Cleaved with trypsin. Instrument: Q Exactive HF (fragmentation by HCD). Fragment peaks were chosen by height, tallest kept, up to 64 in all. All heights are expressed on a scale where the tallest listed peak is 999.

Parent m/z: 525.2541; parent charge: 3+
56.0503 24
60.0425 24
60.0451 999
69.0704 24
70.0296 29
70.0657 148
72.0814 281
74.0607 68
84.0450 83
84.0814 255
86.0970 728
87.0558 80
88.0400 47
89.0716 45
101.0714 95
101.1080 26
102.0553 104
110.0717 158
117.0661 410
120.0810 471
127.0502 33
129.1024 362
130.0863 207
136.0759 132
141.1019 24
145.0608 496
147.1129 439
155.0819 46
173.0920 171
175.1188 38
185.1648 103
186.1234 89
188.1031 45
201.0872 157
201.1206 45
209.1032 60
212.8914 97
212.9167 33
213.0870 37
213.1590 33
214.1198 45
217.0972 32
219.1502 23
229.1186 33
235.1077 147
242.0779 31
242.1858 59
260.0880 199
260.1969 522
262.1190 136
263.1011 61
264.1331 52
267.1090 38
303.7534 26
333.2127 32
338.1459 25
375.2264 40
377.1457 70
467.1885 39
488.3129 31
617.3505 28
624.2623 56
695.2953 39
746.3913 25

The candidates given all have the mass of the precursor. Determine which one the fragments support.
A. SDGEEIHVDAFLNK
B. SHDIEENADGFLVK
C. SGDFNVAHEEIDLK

(C)

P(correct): 99%
Assignments: {"a1": 60.0451, "Imm-V": 72.0814, "y1^2": 74.0607, "Imm-E-18": 84.0450, "Imm-K-17": 84.0814, "Imm-L/I": 86.0970, "Imm-N": 87.0558, "Imm-D": 88.0400, "Imm-K": 101.1080, "Imm-E": 102.0553, "Imm-H": 110.0717, "a2": 117.0661, "Imm-F": 120.0810, "b2-18": 127.0502, "y1-18": 129.1024, "y1-17": 130.0863, "b2": 145.0608, "y1": 147.1129, "int NV-28": 186.1234, "int AH": 209.1032, "int NV": 214.1198, "int ID": 229.1186, "int DF-28": 235.1077, "b3-18": 242.0779, "y2-18": 242.1858, "b3": 260.0880, "y2": 260.1969, "int FN": 262.1190, "int DF": 263.1011, "int HE": 267.1090, "int AHE": 338.1459, "y3": 375.2264, "int DFN": 377.1457, "int AHEE": 467.1885, "y4": 488.3129, "y5": 617.3505, "y6": 746.3913}